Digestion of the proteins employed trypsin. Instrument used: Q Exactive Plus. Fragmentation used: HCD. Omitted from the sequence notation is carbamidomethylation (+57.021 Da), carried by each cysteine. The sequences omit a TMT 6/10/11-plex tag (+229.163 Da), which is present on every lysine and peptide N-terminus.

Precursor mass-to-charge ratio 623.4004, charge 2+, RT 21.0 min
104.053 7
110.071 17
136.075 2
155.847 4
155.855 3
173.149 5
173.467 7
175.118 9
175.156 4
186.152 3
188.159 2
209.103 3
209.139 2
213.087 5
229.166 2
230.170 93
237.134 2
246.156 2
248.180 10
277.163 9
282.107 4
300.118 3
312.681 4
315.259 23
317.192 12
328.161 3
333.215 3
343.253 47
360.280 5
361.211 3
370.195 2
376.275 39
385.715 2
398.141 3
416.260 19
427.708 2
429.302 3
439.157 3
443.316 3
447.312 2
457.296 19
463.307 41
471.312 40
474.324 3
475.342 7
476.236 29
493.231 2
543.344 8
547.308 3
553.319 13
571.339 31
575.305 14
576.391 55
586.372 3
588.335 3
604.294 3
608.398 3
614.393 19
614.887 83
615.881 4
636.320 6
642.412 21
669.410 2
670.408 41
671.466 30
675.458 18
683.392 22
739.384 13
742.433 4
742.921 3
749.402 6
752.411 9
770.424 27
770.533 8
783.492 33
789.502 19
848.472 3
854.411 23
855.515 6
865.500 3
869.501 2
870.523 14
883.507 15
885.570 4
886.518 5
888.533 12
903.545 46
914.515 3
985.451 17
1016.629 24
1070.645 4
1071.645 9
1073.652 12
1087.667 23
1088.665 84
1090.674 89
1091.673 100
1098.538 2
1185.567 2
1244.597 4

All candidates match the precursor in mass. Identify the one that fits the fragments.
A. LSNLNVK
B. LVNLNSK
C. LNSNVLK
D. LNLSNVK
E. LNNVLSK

E

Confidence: almost certain
Ions assigned:
  376.275 y(1)
  463.307 y(2)
  576.391 y(3)
  675.458 y(4)
  789.502 y(5)
  903.545 y(6)
  343.253 b(1)
  457.296 b(2)
  571.339 b(3)
  670.408 b(4)
  783.492 b(5)
  870.523 b(6)
  886.518 y(6)-NH3
  315.259 a(1)
  429.302 a(2)
  543.344 a(3)
  642.412 a(4)
  614.393 parent-H2O(2+)
  614.887 parent-NH3(2+)
  328.161 int(NNV)
  230.170 whole tag